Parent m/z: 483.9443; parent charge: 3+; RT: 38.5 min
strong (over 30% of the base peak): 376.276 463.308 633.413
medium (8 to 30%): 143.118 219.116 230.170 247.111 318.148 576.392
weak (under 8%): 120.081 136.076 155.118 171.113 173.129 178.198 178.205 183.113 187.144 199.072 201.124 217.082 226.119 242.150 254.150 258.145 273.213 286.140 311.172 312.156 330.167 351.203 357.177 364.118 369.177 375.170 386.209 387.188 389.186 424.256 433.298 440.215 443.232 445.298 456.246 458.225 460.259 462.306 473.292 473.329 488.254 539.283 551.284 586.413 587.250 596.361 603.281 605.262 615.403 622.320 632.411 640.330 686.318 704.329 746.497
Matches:
#1 M[Oxidation]VAGLDTIGLSK[TMT6plex], firm, 99%
PTMs: oxidation on M1 and a TMT 6/10/11-plex tag on K12
Formula: C60[13C]4H113N14[15N]O20S
Theoretical neutral mass: 1448.8112 Da
Error: -0.1 ppm
Share of listed intensity explained: 86%
Cleavages seen: 10 of 11
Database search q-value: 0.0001
Protein's organism: Mus musculus
Neutral mass: 1448.811 Da
Explained peaks: 143.118 = internal VA-CO; 171.113 = internal VA; 173.129 = internal LS-CO; 183.113 = b2-CH4SO; 199.072 = internal DT-H2O; 201.124 = internal LS; 217.082 = internal DT; 219.116 = a2; 230.170 = intact tag; 242.150 = internal AGL; 247.111 = b2; 254.150 = b3-CH4SO; 258.145 = internal GLS; 286.140 = internal GLD; 311.172 = b4-CH4SO; 312.156 = internal LDT-H2O; 318.148 = b3; 330.167 = internal LDT; 357.177 = internal AGLD; 375.170 = b4; 376.276 = y1; 387.188 = internal GLDT; 424.256 = b5-CH4SO; 445.298 = y2-H2O; 460.259 = a5; 463.308 = y2; 488.254 = b5; 539.283 = b6-CH4SO; 576.392 = y3; 603.281 = b6; 615.403 = y4-H2O; 633.413 = y4; 640.330 = b7-CH4SO; 686.318 = b7-H2O; 704.329 = b7; 746.497 = y5

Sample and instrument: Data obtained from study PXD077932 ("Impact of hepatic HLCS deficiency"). Material from Mus musculus was analysed. Sample conditions: run type: fraction series; material: liver; genotype: Hlcs floxed; time: 24 h fasted; tmt mix: eGFP-injected control and iCre-injected Hlcs liver knockout; fraction: 1. Peptides were produced with trypsin as the protease. Data were collected with HCD fragmentation on Orbitrap Fusion Lumos.